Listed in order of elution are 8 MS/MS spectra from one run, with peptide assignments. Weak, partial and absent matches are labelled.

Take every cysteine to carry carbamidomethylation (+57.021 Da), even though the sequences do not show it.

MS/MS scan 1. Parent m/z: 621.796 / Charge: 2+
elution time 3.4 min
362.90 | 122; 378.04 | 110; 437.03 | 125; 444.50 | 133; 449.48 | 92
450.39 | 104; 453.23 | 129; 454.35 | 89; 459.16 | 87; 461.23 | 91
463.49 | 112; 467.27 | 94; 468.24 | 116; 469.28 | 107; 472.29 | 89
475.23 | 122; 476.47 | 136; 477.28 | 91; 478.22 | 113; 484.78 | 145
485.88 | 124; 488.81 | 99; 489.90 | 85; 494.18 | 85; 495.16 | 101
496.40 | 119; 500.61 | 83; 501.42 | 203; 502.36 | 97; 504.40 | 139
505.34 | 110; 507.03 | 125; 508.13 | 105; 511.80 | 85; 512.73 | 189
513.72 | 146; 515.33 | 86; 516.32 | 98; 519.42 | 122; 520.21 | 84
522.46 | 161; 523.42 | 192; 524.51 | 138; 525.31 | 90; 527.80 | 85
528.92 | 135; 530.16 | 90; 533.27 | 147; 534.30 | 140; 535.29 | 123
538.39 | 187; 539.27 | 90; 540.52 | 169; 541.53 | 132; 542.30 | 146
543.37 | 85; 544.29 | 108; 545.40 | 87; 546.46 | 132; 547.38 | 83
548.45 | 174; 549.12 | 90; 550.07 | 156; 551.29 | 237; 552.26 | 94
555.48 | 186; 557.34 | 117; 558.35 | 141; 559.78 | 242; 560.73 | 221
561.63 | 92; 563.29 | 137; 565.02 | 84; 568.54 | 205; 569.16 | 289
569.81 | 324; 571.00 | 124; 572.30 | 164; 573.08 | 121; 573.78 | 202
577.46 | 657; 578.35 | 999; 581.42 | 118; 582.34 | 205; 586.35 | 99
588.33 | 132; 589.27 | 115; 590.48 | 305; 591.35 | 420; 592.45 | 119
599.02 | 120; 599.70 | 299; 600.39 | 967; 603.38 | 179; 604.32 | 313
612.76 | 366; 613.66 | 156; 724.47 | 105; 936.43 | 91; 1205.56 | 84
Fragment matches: 612.76 precursor-18(2+), 604.32 y4, 495.16 b5, 936.43 b9
Hits: {"RGLAPGSCHCK": "probable"}
Chemical formula: C49H83N19O15S2
Calculated monoisotopic mass: 1241.5757 Da
Matched intensity: 5%
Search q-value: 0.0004
Protein match: Laminin subunit alpha-2 (LAMA2, P24043)
Organism: Homo sapiens

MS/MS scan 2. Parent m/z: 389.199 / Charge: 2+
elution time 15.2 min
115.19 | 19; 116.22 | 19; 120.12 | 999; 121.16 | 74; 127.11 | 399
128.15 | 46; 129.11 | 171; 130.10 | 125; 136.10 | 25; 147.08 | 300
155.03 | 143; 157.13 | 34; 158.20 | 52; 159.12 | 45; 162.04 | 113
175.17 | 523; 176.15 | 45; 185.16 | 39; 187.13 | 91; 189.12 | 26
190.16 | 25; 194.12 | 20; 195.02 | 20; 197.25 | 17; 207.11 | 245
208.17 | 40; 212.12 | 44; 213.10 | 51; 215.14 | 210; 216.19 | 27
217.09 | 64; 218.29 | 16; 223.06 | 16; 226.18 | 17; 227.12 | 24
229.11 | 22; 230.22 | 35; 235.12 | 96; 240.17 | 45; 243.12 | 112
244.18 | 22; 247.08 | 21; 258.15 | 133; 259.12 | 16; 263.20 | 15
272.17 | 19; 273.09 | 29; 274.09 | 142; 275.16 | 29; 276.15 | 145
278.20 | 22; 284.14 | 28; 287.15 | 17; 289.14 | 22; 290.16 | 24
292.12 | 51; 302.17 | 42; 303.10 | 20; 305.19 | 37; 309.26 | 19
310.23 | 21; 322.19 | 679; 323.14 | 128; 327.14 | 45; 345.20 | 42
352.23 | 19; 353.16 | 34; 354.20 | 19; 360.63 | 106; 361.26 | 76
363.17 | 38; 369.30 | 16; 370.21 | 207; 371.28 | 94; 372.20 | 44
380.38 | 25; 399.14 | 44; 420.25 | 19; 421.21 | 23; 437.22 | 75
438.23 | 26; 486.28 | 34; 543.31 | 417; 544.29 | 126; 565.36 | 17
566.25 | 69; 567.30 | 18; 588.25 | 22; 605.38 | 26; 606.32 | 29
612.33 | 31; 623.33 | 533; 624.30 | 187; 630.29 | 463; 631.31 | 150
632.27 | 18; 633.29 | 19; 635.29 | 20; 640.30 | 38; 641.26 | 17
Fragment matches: -
Hits: no confident match

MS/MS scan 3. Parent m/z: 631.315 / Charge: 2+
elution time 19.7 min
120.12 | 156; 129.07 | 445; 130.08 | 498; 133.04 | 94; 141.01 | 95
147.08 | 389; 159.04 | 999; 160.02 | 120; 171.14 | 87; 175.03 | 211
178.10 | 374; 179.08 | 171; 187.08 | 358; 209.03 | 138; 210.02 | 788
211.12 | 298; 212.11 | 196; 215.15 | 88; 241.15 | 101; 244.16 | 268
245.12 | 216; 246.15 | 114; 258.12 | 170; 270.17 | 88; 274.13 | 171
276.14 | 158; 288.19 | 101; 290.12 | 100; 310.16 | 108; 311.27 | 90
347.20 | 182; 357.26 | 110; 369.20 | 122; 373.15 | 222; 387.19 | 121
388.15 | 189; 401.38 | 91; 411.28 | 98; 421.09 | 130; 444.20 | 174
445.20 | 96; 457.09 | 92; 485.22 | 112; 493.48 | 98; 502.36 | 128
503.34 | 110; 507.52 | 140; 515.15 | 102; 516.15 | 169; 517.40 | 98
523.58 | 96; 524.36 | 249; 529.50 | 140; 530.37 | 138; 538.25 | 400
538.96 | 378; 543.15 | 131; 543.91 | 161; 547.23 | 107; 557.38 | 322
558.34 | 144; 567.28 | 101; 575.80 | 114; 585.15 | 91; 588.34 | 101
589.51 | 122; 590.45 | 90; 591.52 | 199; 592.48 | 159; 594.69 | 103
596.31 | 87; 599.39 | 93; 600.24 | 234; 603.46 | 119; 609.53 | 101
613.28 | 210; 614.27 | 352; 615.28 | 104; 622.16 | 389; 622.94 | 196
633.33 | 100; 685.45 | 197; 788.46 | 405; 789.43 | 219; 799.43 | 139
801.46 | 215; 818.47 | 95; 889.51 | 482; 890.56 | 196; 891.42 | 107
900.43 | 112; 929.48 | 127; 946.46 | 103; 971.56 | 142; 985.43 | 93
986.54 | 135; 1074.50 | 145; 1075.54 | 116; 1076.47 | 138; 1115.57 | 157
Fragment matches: 889.51 b8, 129.07 y1-18, 788.46 b7, 622.16 precursor-18(2+), 147.08 y1, 244.16 y2, 373.15 y3, 258.12 b2, 1115.57 b10, 241.15 b2-17
Hits: {"EKNTSEVTEPK": "favoured"}

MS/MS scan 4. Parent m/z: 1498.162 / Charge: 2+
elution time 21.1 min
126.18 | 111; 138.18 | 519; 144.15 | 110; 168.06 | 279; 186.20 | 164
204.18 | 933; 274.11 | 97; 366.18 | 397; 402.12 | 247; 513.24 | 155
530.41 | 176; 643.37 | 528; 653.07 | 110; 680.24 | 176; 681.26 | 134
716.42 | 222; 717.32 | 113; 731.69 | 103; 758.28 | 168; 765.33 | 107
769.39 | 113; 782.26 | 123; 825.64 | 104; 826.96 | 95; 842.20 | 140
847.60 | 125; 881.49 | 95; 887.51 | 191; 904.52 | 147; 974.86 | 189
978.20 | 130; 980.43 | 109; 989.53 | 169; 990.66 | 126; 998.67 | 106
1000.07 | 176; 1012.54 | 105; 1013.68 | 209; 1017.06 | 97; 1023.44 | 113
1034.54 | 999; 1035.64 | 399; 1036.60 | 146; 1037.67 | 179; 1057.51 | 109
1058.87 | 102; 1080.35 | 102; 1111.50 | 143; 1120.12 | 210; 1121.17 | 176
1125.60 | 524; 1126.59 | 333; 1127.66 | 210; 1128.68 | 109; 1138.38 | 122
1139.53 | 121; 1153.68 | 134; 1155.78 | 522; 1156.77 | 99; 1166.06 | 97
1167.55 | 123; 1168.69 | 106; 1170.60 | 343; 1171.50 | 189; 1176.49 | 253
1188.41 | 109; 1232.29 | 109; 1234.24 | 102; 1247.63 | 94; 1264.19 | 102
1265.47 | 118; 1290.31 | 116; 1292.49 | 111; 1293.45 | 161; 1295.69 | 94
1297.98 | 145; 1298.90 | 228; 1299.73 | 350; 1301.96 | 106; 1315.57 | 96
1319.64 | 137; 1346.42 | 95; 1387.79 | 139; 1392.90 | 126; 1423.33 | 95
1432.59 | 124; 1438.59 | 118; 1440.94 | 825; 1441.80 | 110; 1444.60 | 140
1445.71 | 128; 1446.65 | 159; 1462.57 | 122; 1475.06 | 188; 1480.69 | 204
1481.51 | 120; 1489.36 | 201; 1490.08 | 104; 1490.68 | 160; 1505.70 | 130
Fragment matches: 1440.94 y29(2+), 643.37 y6, 1155.78 y23(2+), 1170.60 y11, 402.12 y4, 1480.69 b15-17 or y15-18, 1489.36 precursor-18(2+), 887.51 y8, 1171.50 y11 13C, 530.41 y5, 758.28 y7, 1023.44 b10
Hits: {"DPADASEAHESSSRGEAGAPGEEDIQGPTK": "probable"}
Chemical formula: C120H187N37O53
Calculated monoisotopic mass: 2994.3075 Da
Matched intensity: 20%
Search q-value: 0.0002
Protein match: Secretogranin-1 (CHGB, P05060)
Organism: Homo sapiens

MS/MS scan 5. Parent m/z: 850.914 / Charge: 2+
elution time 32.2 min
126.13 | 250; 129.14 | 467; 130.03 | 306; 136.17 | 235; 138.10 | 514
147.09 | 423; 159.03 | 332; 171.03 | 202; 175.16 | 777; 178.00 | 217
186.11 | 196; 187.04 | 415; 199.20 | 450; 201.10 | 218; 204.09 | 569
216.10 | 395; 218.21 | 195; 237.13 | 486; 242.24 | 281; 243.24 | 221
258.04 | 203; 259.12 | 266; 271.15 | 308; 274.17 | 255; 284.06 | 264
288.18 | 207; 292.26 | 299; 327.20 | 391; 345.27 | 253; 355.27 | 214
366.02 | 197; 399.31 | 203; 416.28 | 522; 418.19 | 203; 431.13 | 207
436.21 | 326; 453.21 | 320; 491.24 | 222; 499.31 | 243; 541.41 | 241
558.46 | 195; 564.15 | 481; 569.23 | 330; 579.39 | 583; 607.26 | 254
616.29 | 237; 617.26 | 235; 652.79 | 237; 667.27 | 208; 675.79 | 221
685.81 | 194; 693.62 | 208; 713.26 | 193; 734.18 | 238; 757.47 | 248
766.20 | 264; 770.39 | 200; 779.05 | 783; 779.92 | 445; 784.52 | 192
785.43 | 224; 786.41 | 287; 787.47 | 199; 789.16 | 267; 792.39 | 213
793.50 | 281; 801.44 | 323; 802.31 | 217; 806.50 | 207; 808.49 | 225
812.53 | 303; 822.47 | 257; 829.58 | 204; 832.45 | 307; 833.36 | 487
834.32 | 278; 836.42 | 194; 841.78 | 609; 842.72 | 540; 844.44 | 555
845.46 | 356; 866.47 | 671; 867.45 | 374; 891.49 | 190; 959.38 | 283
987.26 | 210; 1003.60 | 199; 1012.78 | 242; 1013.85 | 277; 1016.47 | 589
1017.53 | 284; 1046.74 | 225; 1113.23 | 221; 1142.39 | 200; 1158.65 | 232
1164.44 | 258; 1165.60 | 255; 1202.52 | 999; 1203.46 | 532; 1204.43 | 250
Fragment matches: 1202.52 y10, 779.05 y14(2+), 841.78 precursor-18(2+), 1016.47 y9, 844.44 y7, 1203.46 y10 13C, 416.28 y3, 129.14 y1-18, 147.09 y1, 845.46 y7 13C, 159.03 imm(W), 1017.53 y9 13C, 959.38 y8, 242.24 b3, 822.47 y15(2+), 757.47 y6, 499.31 b6, 667.27 b7-18
Hits: {"GSPSGIWGDSPEDIRK": "secure"}
Chemical formula: C73H113N21O26
Calculated monoisotopic mass: 1699.8166 Da
Matched intensity: 25%
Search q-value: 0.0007
Protein match: Dyslexia-associated protein KIAA0319 (KIAA0319, Q5VV43)
Organism: Homo sapiens

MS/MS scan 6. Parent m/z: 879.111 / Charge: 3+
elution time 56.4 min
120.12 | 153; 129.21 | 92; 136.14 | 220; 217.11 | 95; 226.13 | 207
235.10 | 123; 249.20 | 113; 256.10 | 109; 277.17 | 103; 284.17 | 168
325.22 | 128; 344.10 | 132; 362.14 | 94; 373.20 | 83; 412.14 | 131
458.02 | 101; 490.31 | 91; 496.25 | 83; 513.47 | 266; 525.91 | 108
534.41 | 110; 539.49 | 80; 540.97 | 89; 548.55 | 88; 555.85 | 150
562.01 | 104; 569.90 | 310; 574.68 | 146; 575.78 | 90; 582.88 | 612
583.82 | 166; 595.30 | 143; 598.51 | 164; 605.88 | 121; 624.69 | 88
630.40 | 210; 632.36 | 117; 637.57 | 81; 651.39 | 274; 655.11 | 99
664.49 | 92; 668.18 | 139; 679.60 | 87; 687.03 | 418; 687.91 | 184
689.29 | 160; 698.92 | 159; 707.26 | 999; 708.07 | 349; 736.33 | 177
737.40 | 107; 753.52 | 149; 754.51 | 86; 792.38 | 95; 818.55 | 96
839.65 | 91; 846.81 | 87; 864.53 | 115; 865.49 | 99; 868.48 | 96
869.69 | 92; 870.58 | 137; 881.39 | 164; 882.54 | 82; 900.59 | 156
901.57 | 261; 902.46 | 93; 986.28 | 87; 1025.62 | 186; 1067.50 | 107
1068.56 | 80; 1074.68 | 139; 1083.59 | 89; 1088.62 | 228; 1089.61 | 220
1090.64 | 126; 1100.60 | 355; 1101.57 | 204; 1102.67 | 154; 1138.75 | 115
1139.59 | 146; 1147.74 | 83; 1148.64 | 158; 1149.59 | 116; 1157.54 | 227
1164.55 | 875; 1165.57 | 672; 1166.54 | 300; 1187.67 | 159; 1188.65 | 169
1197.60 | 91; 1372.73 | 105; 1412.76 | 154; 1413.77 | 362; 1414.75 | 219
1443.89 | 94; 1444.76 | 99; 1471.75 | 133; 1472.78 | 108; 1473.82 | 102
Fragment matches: 1164.55 y10, 1165.57 y10 13C, 582.88 y10(2+), 687.03 b11(2+), 569.90 b9(2+), 651.39 b10(2+), 513.47 b8(2+), 136.14 imm(Y), 1025.62 b8, 736.33 b12(2+) or y7-17, 881.39 y8, 120.12 imm(F), 753.52 y7, 595.30 y5, 668.18 y12(2+), 1471.75 b12, 632.36 y11(2+), 1138.75 b9, 534.41 y9(2+), 1472.78 b12 13C, 1067.50 y9, 1372.73 b11, 217.11 y2-17, 129.21 a1 or y1-18, 754.51 y7 13C, 882.54 y8 13C, 1068.56 y9 13C
Hits: {"RKAFCSFQIYAVPWQGTM[Oxidation]TLSK": "probable"}
Chemical formula: C120H183N31O32S2
Calculated monoisotopic mass: 2634.3087 Da
Matched intensity: 35%
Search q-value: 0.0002
Protein match: Cystatin-C (CST3, P01034)
Organism: Homo sapiens

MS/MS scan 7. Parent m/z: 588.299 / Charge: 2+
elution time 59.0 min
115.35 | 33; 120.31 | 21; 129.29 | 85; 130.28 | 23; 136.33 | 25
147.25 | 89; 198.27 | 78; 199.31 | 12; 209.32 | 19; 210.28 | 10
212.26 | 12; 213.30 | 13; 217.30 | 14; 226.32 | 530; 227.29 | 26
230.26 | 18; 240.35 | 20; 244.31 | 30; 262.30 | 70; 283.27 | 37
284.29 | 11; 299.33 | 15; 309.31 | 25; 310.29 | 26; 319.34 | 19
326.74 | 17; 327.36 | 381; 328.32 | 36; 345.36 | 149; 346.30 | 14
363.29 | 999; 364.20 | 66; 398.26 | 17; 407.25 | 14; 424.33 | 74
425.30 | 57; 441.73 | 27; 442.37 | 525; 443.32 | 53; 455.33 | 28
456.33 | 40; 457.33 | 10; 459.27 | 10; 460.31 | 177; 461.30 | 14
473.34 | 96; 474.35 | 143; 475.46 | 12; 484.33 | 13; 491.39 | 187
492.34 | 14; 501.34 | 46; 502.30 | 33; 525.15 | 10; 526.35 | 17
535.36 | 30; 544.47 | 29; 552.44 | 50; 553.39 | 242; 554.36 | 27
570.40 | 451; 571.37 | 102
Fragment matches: 363.29 y3, 570.40 b5-17, 327.36 b3-18, 345.36 b3, 571.37 b5-17 13C, 473.34 b4, 147.25 y1, 129.29 y1-18, 364.20 y3 13C, 456.33 b4-17, 455.33 b4-18, 457.33 b4-17 13C
Hits: {"KTDKNPEESK": "probable"}
Chemical formula: C48H82N14O20
Calculated monoisotopic mass: 1174.5830 Da
Matched intensity: 46%
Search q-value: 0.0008
Protein match: Lymphatic vessel endothelial hyaluronic acid receptor 1 (LYVE1, Q9Y5Y7)
Organism: Homo sapiens

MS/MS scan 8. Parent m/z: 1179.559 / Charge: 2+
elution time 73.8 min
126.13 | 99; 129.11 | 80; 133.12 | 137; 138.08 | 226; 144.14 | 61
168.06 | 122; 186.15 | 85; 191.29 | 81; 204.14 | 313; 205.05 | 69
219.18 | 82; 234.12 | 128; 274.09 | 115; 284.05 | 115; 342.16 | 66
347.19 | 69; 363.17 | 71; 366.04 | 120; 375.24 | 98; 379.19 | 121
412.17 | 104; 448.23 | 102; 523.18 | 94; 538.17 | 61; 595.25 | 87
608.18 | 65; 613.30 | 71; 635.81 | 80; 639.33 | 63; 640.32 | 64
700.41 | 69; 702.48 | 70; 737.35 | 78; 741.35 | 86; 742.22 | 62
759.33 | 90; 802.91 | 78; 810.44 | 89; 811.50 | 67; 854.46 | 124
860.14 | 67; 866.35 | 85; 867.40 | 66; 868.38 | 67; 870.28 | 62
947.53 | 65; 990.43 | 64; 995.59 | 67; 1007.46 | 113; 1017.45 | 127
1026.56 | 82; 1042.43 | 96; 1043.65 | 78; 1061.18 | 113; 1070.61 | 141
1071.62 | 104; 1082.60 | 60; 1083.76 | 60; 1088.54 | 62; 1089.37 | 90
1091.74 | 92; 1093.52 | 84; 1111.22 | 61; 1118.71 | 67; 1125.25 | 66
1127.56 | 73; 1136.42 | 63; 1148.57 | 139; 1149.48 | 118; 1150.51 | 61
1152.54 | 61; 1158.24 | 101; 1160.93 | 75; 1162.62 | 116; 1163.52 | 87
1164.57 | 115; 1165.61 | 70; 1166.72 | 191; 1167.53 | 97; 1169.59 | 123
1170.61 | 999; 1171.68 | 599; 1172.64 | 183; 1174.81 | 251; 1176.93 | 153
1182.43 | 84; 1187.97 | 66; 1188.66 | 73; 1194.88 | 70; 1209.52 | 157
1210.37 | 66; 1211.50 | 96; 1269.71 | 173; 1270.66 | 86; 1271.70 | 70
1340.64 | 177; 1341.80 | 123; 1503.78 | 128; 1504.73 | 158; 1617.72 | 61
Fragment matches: 204.14 y2, 1504.73 y13, 1209.52 b11-18, 234.12 b2-18, 854.46 b7, 448.23 y4-18, 741.35 b6, 186.15 y2-18, 129.11 y1-18, 1188.66 y10, 702.48 y12(2+), 1210.37 b11-18 13C, 1617.72 y14, 1152.54 b10-18, 1111.22 y19(2+), 1083.76 b9
Hits: {"HNDNIM[Oxidation]LTKSGHMFHIDFGK": "probable"}
Chemical formula: C103H156N30O30S2
Calculated monoisotopic mass: 2357.1045 Da
Matched intensity: 15%
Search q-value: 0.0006
Protein match: Phosphatidylinositol 3-kinase C2 domain-containing subunit gamma (PIK3C2G, O75747)
Organism: Homo sapiens

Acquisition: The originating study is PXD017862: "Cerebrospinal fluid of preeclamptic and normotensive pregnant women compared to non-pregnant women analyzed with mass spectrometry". The sample derives from Homo sapiens. The study asks whether pregnancy-related proteins in cerebrospinal fluid are associated with preeclampsia. CSF collected at spinal anesthesia from preeclamptic women, normotensive pregnant women and non-pregnant women was compared by label-free proteomics. Recorded for this sample: material: cerebrospinal fluid; clinical group: preeclampsia. The digest was prepared with trypsin. These spectra were measured on Orbitrap Fusion Lumos. Expect fragment mass errors of up to 0.5 m/z.